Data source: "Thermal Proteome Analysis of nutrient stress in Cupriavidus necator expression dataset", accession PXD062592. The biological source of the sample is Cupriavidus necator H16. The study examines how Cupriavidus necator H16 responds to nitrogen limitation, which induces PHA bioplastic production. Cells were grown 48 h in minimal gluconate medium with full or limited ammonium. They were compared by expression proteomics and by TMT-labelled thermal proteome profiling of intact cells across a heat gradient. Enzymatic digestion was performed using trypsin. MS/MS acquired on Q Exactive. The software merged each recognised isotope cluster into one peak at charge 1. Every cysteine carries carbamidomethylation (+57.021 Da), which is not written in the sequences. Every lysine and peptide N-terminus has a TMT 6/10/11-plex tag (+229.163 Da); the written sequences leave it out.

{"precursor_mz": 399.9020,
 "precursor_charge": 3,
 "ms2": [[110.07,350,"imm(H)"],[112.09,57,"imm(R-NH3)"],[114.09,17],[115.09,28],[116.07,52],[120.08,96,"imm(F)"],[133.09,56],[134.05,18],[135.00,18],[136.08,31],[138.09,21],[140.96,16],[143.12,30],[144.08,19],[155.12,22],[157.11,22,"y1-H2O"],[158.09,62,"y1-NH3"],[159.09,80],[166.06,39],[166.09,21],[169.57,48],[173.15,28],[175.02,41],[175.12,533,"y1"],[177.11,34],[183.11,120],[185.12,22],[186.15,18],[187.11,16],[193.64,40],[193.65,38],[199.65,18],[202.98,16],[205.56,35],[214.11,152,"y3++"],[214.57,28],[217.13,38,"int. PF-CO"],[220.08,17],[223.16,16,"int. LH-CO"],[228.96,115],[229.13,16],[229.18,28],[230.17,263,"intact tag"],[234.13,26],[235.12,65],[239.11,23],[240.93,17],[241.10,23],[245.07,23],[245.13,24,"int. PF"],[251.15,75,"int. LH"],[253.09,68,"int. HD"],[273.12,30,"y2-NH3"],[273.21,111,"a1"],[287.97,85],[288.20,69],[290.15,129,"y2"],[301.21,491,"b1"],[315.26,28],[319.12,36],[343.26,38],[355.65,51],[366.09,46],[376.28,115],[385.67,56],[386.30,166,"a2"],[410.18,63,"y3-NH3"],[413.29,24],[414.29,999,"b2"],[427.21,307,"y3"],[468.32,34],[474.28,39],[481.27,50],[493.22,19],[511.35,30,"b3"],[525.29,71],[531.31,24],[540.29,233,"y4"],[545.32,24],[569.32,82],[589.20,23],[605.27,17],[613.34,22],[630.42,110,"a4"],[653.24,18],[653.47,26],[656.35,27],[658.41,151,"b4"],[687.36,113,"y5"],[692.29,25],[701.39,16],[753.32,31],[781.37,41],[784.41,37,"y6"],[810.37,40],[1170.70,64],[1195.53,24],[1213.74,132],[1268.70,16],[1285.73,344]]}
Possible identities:
1. AIPFLHDR [very high, 99%]
Matched intensity: 61% | Backbone bonds with an ion: 7 of 7 | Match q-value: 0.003 | Organism: Cupriavidus necator | Observed mass: 1196.684 Da | Peptide ends: one end was not made by the enzyme | Order not shown by the fragments: none